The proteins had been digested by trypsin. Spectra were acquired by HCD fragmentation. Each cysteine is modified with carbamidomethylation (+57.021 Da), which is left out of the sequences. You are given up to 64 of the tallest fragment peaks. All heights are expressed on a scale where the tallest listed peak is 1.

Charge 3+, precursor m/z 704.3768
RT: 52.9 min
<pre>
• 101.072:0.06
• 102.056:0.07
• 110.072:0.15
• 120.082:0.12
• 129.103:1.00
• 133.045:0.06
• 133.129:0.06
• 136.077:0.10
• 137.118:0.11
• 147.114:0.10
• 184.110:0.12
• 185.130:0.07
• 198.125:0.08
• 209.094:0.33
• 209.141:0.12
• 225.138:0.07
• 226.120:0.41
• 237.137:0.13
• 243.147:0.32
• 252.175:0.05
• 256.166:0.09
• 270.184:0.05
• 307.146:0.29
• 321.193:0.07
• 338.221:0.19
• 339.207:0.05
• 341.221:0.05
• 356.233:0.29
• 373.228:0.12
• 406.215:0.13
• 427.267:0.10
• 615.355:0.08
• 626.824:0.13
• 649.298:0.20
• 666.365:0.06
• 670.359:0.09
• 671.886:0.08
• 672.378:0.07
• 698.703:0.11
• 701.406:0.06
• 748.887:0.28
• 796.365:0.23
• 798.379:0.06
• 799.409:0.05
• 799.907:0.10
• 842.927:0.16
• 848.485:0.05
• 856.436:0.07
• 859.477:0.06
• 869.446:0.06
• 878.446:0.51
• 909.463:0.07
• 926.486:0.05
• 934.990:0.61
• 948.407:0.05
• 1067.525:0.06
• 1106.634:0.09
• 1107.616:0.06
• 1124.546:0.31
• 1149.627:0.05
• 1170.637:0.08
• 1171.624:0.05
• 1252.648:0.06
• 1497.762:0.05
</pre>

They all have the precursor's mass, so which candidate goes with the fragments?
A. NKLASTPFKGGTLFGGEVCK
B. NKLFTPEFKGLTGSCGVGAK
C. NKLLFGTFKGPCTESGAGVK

Answer: A, NKLASTPFKGGTLFGGEVCK. Count the b and y ions that match: 20 for A, 7 for B and 7 for C.

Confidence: almost certain
Labelled peaks:
102.056,Imm-E
120.082,Imm-F
129.103,y1-18
133.045,Imm-C(cam)
147.114,y1
185.130,int. LA
225.138,b2-18
226.120,b2-17
243.147,b2
307.146,y2
338.221,b3-18
339.207,b3-17
356.233,b3
373.228,int. PFK
406.215,y3
427.267,b4
615.355,b6
626.824,y12^2
649.298,y6
698.703,precursor-17^3
748.887,y14^2
796.365,y7
799.409,y15^2
799.907,y15^2 isotope
842.927,y16^2
859.477,b8
869.446,y17-18^2
878.446,y17^2
909.463,y8
926.486,y18-17^2
934.990,y18^2
1067.525,y10
1124.546,y11
1252.648,y12